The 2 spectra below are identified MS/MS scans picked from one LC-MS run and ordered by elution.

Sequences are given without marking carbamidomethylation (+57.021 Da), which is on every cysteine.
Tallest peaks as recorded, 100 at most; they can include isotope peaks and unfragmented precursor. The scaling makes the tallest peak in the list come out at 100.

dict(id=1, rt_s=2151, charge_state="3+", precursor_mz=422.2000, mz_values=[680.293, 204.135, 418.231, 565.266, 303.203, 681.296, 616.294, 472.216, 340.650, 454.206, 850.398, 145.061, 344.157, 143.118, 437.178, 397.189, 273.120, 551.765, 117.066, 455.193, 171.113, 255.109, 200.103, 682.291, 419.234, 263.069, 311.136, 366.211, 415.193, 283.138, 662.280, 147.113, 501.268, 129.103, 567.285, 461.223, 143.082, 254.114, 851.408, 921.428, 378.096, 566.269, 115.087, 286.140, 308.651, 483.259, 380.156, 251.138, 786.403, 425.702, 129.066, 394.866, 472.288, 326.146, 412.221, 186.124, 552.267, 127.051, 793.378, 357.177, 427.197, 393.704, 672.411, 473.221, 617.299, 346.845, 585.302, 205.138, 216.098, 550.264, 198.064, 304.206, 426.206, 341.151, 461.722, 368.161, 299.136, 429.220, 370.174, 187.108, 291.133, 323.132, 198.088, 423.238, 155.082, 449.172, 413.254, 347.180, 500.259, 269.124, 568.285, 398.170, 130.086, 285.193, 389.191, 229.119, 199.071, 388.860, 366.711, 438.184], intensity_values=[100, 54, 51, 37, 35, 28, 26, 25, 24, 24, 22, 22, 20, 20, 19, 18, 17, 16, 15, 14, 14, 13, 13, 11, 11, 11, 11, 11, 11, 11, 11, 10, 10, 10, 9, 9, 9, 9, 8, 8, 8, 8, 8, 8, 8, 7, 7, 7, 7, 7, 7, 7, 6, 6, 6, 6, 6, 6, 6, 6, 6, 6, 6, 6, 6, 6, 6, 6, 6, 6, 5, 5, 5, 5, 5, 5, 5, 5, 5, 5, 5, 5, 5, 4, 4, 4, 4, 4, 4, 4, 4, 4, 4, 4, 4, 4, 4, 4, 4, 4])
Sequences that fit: {"GSQAAGLDM(ox)DVGK": 0.99}
Elemental formula: C50H85N15O21S
Cleavages seen: 11 of 12
Protein: NAD kinase (NADK, O95544)
Order taken from the database: G1-S2
Peak labels: internal AA-CO 115.087, a2 117.066, b2-H2O 127.051, internal AG 129.066, y1-H2O 129.103, y1-NH3 130.086, internal AA 143.082, internal GL-CO 143.118, b2 145.061, y1 147.113, internal GL 171.113, y2-H2O 186.124, y2-NH3 187.108, internal SQ-H2O 198.088, internal QA 200.103, y2 204.135, y2 isotope 205.138, internal SQ 216.098, internal LD 229.119, y5-CH4SO++ 251.138, b3-H2O 255.109, internal DM(ox) 263.069, b3 273.120, y5++ 283.138, y3-H2O 285.193, internal GLD 286.140, y3 303.203, y3 isotope 304.206, y6-CH4SO++ 308.651, b4-H2O 326.146, y6++ 340.650, y6++ isotope 341.151, b4 344.157, internal AGLD 357.177, internal DM(ox)D 378.096, y8-CH4SO++ 393.704, y7++ 397.189, b5-NH3 398.170, b5 415.193, y4 418.231, y4 isotope 419.234, y8++ 425.702, y8++ isotope 426.206, y9-CH4SO++ 429.220, b6-H2O 454.206, b6-NH3 455.193, y9++ 461.223, y9++ isotope 461.722, b6 472.216, b6 isotope 473.221, y5-CH4SO 501.268, y11-H2O++ 551.765, y11-H2O++ isotope 552.267, y5 565.266, y5 isotope 566.269, b7-H2O 567.285, b7-H2O isotope 568.285, b7 585.302, y6-CH4SO 616.294, y6-CH4SO isotope 617.299, y6-H2O 662.280, y6 680.293, y6 isotope 681.296, y8-CH4SO 786.403, y7 793.378, y8 850.398, y8 isotope 851.408, y9 921.428

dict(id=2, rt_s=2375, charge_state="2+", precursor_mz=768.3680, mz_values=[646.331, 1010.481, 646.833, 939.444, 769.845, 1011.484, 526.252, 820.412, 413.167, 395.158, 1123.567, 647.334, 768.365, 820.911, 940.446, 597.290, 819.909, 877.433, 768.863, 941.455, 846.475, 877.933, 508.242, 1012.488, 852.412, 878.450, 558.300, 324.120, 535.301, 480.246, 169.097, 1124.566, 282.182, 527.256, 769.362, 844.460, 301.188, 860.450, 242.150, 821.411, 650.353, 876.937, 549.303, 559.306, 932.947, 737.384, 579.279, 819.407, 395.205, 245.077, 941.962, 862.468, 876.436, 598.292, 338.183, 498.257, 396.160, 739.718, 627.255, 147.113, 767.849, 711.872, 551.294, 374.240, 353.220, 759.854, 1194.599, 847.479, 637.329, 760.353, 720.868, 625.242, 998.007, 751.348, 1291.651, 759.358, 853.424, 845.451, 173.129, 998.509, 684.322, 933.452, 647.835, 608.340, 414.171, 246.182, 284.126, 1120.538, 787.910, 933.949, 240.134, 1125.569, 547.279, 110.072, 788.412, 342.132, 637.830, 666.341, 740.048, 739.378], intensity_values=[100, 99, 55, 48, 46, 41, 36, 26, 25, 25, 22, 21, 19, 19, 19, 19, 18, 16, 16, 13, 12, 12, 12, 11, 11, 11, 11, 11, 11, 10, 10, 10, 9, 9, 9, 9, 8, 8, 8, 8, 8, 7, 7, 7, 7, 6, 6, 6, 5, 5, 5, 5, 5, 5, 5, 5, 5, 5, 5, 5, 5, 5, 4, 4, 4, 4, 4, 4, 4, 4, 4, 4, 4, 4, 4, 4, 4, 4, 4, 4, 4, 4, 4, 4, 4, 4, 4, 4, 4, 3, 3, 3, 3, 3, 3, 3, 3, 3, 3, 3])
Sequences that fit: {"EDPAIASDESFGAVK": 0.99}
Elemental formula: C66H102N16O26
Cleavages seen: 11 of 14
Protein: NAD kinase (NADK, O95544)
Order taken from the database: E1-D2, S10-F11, G12-A13
Peak labels: y1 147.113, internal PA 169.097, b2 245.077, y2 246.182, internal PAI 282.182, internal DPA 284.126, b3-H2O 324.120, b3 342.132, internal PAIA 353.220, y4 374.240, b4-H2O 395.158, b4-H2O isotope 396.160, b4 413.167, b4 isotope 414.171, a5 498.257, b5-H2O 508.242, b5 526.252, b5 isotope 527.256, b6-H2O 579.279, b6 597.290, b6 isotope 598.292, y6 608.340, y13-H2O++ 637.329, y13-H2O++ isotope 637.830, y13++ 646.331, y13++ isotope 646.833, y13++ 2nd isotope 647.334, y13++ 3rd isotope 647.835, b7 684.322, y7 737.384, prec-H2O++ 759.358, prec-NH3++ 759.854, prec-NH3++ isotope 760.353, prec++ 768.365, prec++ isotope 768.863, prec++ 2nd isotope 769.362, y8 852.412, y9 939.444, y9 isotope 940.446, y9 2nd isotope 941.455, y10 1010.481, y10 isotope 1011.484, y10 2nd isotope 1012.488, y11 1123.567, y11 isotope 1124.566, y11 2nd isotope 1125.569, y12 1194.599, y13 1291.651

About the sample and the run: Taxonomy: Homo sapiens. These are HCD spectra.